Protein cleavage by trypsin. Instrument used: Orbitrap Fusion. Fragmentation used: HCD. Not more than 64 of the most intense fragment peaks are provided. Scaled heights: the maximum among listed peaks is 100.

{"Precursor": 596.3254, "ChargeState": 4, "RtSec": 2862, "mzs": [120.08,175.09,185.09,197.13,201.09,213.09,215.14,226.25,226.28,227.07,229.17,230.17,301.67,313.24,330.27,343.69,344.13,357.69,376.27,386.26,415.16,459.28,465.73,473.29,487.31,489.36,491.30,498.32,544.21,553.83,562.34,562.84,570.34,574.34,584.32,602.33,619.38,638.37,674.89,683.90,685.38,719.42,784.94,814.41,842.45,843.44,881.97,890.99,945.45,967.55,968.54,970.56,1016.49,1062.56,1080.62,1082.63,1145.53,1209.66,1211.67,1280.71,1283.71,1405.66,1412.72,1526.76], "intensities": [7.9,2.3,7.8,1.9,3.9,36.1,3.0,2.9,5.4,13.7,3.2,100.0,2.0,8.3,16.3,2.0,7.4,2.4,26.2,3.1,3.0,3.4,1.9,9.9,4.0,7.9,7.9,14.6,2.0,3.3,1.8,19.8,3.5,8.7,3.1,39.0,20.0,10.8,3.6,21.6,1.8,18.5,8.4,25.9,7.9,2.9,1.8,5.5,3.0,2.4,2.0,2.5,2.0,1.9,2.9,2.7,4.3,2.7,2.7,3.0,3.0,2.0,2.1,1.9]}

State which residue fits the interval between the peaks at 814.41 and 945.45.
Gap 131.04: methionine (M), residue mass 131.04.

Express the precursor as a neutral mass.
A neutral mass of 2381.272 Da follows from (m/z − 1.00728) × 4.

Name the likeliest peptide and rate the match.
  [Acetyl]-SDK[TMT6plex]PDMAEIEK[TMT6plex]FDK[TMT6plex] (confidence 99%)

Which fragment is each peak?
{"intact tag": 230.17, "b3": 602.33, "int PD": 213.09, "y1": 376.27, "b5": 814.41, "y7++": 683.90, "y6++": 619.38, "y5++": 562.84, "y8++": 719.42, "y4++": 498.32, "b2-H2O": 227.07, "y3": 638.37, "y2-H2O": 473.29, "a3": 574.34, "y9++": 784.94, "y10++": 842.45, "imm. F": 120.08, "y2": 491.30, "int PD-CO": 185.09, "int PDM": 344.13, "b8": 1145.53, "int EK[TMT6plex]": 487.31, "int AE": 201.09, "y7-H2O++": 674.89, "int DK[TMT6plex]P": 570.34, "y5-H2O++": 553.83, "b3-H2O": 584.32, "b6": 945.45, "int PDMA": 415.16, "int PDMAE": 544.21, "b7": 1016.49, "b3++": 301.67, "y11-H2O++": 881.97}

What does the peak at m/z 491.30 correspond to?
m/z 491.30 is identified as y2, representing the last 2 residues (DK), charge 1+.

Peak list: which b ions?
b3, b5, b6, b7 and b8.